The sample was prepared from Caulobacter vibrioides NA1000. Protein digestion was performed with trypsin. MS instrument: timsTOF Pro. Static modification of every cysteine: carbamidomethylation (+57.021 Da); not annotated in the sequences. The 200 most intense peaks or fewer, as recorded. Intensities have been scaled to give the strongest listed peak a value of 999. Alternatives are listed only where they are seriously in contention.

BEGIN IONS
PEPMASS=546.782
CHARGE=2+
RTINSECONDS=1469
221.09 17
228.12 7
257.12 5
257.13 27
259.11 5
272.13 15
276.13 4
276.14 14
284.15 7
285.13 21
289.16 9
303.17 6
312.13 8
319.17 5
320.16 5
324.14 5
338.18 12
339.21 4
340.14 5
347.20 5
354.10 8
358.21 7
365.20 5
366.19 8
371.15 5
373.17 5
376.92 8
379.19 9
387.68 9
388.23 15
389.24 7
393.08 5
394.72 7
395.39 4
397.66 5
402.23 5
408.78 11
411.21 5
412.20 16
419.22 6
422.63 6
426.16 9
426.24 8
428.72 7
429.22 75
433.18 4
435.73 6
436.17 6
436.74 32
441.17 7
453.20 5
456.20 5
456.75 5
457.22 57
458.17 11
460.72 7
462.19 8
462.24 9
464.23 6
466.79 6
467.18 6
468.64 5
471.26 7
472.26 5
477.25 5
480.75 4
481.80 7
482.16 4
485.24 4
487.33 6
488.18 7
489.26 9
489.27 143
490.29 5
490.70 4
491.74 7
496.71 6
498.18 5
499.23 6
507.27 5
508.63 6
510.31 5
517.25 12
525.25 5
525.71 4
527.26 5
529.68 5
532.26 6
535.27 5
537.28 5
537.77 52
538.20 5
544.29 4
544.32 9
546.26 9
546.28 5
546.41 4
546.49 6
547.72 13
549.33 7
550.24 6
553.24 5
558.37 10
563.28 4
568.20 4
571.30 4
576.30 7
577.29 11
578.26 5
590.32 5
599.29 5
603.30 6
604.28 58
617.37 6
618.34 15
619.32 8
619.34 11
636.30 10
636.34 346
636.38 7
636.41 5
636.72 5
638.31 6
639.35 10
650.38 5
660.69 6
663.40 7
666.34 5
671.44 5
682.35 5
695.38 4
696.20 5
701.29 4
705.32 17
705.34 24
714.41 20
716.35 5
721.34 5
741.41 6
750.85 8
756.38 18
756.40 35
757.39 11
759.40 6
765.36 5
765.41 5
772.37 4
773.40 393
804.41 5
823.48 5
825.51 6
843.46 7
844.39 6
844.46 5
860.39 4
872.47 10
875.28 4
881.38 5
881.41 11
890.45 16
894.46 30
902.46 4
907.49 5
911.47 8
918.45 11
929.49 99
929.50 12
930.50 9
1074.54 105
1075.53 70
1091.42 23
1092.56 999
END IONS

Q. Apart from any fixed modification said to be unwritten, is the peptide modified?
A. No, none to report.

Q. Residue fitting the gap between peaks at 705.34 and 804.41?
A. The residue mass of valine (V) is 99.07, which matches the gap of 99.07.

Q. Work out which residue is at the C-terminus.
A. R, arginine.

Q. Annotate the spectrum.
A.
  1092.56 prec
  773.40 y6
  636.34 y5
  489.27 y4
  929.49 y8
  429.22 a4
  604.28 b5
  457.22 b4
  537.77 prec-H2O^2
  436.74 y7^2
  705.34 b6
  285.13 int. HF
  756.38 y6-NH3
  221.09 b2
  890.45 a8
  388.23 y3
  618.34 y5-H2O
  757.39 y6-NH3+i
  619.34 y5-H2O+i
  918.45 b8
  872.47 y7
  289.16 y2
  911.47 y8-H2O
  619.32 y5-NH3
  471.26 y4-H2O
  320.16 b3
  804.41 b7

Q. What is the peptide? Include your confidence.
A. YGVHFTVNR
Match probability: 0.99

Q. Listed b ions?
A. b2, b3, b4, b5, b6, b7 and b8.

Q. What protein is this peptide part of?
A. Tyrosine--tRNA ligase (tyrS, B8GWL9), residues 147 to 155.

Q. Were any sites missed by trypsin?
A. No.

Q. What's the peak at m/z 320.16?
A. m/z 320.16 is due to b3, that is, the first 3 residues (YGV), charge 1+.